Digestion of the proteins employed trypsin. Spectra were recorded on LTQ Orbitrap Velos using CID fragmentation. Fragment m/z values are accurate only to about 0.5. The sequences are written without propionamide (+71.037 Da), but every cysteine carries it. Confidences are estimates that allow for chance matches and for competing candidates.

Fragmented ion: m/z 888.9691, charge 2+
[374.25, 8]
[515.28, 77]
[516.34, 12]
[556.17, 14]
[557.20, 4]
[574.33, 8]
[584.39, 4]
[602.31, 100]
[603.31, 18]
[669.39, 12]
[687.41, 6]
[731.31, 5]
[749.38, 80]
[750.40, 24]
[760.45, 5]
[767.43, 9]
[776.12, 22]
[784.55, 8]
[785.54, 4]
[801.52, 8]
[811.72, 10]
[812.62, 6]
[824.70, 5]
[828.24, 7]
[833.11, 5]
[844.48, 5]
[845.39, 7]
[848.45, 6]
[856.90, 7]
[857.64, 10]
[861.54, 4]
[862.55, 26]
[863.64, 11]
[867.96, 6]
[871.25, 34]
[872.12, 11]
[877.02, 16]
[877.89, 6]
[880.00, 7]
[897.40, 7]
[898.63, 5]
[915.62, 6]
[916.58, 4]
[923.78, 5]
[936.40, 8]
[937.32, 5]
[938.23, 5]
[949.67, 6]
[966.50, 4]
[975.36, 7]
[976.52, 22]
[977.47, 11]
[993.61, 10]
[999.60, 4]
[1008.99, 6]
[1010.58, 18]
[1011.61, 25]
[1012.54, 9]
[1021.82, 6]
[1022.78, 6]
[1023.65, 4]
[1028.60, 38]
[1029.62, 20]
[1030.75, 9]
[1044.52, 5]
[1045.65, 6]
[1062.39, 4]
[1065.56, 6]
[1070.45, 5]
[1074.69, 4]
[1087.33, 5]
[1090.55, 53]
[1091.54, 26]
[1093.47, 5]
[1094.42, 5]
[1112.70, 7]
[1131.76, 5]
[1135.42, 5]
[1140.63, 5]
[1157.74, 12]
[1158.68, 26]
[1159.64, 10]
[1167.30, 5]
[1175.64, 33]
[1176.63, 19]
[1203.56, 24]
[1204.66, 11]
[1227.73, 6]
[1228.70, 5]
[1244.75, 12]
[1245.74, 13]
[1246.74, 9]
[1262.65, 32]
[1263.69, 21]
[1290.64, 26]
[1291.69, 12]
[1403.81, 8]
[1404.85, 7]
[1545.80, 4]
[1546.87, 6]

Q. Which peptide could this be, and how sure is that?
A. LLM(ox)LSINNIFSPADGR
Conf.: near certain, 99%
Alternative assignments: none found

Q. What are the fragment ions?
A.
ion	m/z
b3	374.25
y5	515.28
y5 13C	516.34
b5	574.33
y6-H2O	584.39
y6	602.31
y6 13C	603.31
b6-H2O	669.39
b6	687.41
y7-H2O	731.31
y7	749.38
y7 13C	750.40
y14²⁺	776.12
b7-NH3	784.55
b7-NH3 13C	785.54
b7	801.52
y8-H2O	844.48
y8-NH3	845.39
y8	862.55
y8 13C	863.64
parent-H2O²⁺	880.00
b8-H2O	897.40
b8	915.62
y9	976.52
y9 13C	977.47
b9-H2O	1010.58
b9-NH3	1011.61
b9-NH3 13C	1012.54
b9	1028.60
b9 13C	1029.62
y10	1090.55
y10 13C	1091.54
b10-H2O	1157.74
b10-NH3	1158.68
b10-NH3 13C	1159.64
b10	1175.64
b10 13C	1176.63
y11	1203.56
y11 13C	1204.66
b11-H2O	1244.75
b11-NH3	1245.74
b11-NH3 13C	1246.74
b11	1262.65
b11 13C	1263.69
y12	1290.64
y12 13C	1291.69
y13	1403.81
y13 13C	1404.85
b14	1545.80